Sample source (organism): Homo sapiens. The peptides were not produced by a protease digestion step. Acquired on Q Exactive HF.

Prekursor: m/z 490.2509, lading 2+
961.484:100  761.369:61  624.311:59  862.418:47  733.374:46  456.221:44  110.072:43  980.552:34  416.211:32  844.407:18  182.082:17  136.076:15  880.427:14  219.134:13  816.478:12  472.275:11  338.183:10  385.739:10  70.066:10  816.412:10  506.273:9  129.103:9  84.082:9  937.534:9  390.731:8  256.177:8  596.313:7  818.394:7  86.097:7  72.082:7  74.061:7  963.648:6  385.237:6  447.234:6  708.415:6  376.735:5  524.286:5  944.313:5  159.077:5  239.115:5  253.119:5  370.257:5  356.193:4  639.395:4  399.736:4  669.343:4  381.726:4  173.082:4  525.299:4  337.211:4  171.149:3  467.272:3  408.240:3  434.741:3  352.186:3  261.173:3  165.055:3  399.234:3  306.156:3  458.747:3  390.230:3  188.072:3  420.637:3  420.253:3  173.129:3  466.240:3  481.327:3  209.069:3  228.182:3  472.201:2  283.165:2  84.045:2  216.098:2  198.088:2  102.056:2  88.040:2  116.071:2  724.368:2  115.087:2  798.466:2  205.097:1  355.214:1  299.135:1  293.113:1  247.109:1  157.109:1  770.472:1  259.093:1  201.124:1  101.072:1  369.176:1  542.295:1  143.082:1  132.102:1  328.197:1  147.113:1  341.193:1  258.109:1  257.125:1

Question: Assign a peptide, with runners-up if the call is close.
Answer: {"SPRDPAHTV": 0.99}

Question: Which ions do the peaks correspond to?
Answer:
immonium P: 70.07
immonium V: 72.08
immonium T: 74.06
immonium D: 88.04
immonium H: 110.07
y2-H2O: 201.12
y2: 219.13
PAH internal: 306.16
y3-H2O: 338.18
b3: 341.19
y3: 356.19
b4: 456.22
PRDP internal: 466.24
y5-H2O: 506.27
y5: 524.29
a6: 596.31
b6: 624.31
a7: 733.37
b7: 761.37
b8-H2O: 844.41
b8: 862.42

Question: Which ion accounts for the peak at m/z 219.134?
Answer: At m/z 219.134 the ion is y2, which denotes the last 2 residues (TV), charge 1+.

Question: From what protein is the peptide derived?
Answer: Pumilio homolog 3 (PUM3, Q15397), residues 447 to 455.

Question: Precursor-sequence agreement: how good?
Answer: Since the calculated m/z is 490.2514, the error works out to -1.1 ppm.